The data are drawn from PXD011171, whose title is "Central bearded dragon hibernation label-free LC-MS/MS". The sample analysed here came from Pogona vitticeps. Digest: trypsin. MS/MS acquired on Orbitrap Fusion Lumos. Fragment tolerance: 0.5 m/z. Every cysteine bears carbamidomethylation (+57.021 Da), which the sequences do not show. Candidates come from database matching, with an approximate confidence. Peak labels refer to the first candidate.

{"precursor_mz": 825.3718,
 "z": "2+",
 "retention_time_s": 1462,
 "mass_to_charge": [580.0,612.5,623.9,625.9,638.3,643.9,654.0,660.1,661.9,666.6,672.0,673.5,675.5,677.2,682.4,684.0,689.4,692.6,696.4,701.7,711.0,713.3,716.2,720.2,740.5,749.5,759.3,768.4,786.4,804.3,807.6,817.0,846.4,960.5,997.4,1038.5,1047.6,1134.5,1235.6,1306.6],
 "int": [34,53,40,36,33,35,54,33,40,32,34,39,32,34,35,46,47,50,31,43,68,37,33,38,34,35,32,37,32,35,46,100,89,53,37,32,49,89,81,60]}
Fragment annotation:
- 749.5: y6
- 846.4: y7 +P
- 960.5: y8 +N
- 1047.6: y9 +S
- 1134.5: y10 +S
- 1235.6: y11 +T
- 1306.6: y12 +A
- 654.0: y12^2+
- 689.4: y13^2+ +A
- 768.4: y15^2+ +SA
- 804.3: b10
- 1038.5: b12 +PH
- 786.4: b10-H2O
Putative peptide: GGSAAATSSNPHHDNAR (99%)
Chemical formula: C64H100N26O26
Share of listed intensity explained: 39%
Bonds covered: 10 of 16
Species: Pogona vitticeps